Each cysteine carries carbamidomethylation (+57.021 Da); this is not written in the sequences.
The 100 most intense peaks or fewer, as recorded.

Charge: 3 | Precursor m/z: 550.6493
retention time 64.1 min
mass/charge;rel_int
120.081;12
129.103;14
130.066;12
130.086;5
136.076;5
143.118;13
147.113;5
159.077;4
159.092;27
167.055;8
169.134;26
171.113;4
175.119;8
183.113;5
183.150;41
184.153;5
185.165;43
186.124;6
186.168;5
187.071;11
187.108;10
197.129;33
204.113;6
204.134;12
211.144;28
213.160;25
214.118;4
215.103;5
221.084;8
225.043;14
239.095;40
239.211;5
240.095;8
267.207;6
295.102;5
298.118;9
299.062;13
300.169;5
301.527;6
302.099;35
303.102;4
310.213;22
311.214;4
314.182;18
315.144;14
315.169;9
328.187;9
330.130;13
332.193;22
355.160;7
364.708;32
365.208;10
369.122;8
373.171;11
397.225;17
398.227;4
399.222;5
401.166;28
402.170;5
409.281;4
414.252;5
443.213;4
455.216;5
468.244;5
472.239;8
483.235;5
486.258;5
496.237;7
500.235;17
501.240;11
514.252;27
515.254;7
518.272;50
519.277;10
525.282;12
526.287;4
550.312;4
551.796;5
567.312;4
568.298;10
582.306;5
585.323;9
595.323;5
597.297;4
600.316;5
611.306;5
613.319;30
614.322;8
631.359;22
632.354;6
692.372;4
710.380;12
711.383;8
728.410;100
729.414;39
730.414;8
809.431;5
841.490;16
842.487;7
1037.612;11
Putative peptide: IVADDVPVLPLWQGK
Conf.: firm
Other contenders: none in contention
Chemical formula: C78H124N18O21; Calculated mass: 1648.9188 Da; Intensity explained: 61%; Backbone bonds with an ion: 12 of 14; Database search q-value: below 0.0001; Precursor neutral mass: 1648.926 Da; Order not shown by the fragments: I1-V2, A3-D4
What each peak is: 147.113 y1; 204.134 y2; 332.193 y3; 518.272 y4; 631.359 y5; 728.410 y6; 364.708 y6(2+); 841.490 y7; 1037.612 y9; 213.160 b2; 399.222 b4; 514.252 b5; 613.319 b6; 710.380 b7; 809.431 b8; 129.103 y1-H2O; 130.086 y1-NH3; 186.124 y2-H2O; 187.108 y2-NH3; 314.182 y3-H2O; 315.169 y3-NH3; 496.237 b5-H2O; 185.165 a2; 486.258 a5; 585.323 a6; 302.099 ADD internal; 310.213 PVL internal; 330.130 DDV internal; 397.225 PLW internal; 401.166 VADD internal; 409.281 VPVL internal; 525.282 PLWQ internal; 582.306 PLWQG internal; 159.092 imm. W; 186.168 a2 iso1; 303.102 ADD internal iso1; 311.214 PVL internal iso1; 365.208 y6(2+) iso1; 398.227 PLW internal iso1; 402.170 VADD internal iso1; 515.254 b5 iso1; 519.277 y4 iso1; 526.287 PLWQ internal iso1; 614.322 b6 iso1; 711.383 b7 iso1; 729.414 y6 iso1; 730.414 y6 iso2; 842.487 y7 iso1

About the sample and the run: Origin (species): Streptomyces peucetius subsp. caesius. Proteins were digested with trypsin. Instrument: Q Exactive HF; fragmentation: HCD.